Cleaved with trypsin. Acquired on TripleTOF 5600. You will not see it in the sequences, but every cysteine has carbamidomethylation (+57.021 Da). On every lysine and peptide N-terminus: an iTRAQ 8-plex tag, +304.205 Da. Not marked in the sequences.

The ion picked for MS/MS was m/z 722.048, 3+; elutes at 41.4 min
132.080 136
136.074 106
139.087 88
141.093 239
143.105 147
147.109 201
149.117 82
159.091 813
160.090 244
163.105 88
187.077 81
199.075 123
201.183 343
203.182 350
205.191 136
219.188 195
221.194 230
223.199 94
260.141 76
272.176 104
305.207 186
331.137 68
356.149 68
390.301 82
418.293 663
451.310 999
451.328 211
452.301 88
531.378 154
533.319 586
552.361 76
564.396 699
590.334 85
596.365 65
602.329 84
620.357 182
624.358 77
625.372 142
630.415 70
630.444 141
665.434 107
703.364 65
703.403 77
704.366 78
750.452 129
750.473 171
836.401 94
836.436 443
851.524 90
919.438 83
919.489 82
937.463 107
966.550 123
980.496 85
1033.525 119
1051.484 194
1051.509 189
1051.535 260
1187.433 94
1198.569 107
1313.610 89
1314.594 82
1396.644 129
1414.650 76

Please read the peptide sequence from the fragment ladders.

The 3+ precursor ion, m/z 722.048, has neutral mass 2163.122 Da.

We read the y series from the C-terminus, starting from water plus a proton (19.018):
y1 451.310: +432.292 = K(+304.21)
y2 564.396: +113.086 = L/I
y3 750.473: +186.077 = W
y4 851.524: +101.051 = T
y5 966.550: +115.026 = D
The last y ion falls 1197.58 short of MH+, which corresponds to residues not identified by this step

b ladder, read from the N-terminal end, beginning with a proton (1.007):
b1 418.293: +417.286 = L/I with the terminal +304.21
b2 533.319: +115.026 = D
b3 620.357: +87.038 = S
b5 836.436: +216.079 = a gap, perhaps D + T, or E + S
b7 1051.509: +215.073 = a gap, perhaps N + T, or Q + S
b8 1198.569: +147.060 = F
b9 1313.610: +115.041 = D
b10 1414.650: +101.040 = T
From the last b ion to the whole peptide (MH+, less water): 731.47 = residues not identified by this step

So far the sequence reads LDS[216.079 Da][215.073 Da]FDTWLK, with masses in place of the unread parts. L stands for leucine or isoleucine, which have the same mass.

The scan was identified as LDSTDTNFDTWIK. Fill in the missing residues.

216.079: TD, 216.075 by calculation
215.073: TN, 215.091 by calculation
Calculated mass 2163.131 Da; observed 2163.122 Da.

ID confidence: 99%
Identified fragments: {"y1+": 451.31, "y2+": 564.40, "y3+": 750.47, "y4+": 851.52, "y5+": 966.55, "b1+": 418.29, "b2+": 533.32, "b3+": 620.36, "b5+": 836.44, "b6+": 937.46, "b7+": 1051.51, "b8+": 1198.57, "b9+": 1313.61, "b10+": 1414.65, "b3-H2O+": 602.33, "b10-H2O+": 1396.64, "a1+": 390.30, "imm. W": 159.09, "intact tag": 305.21}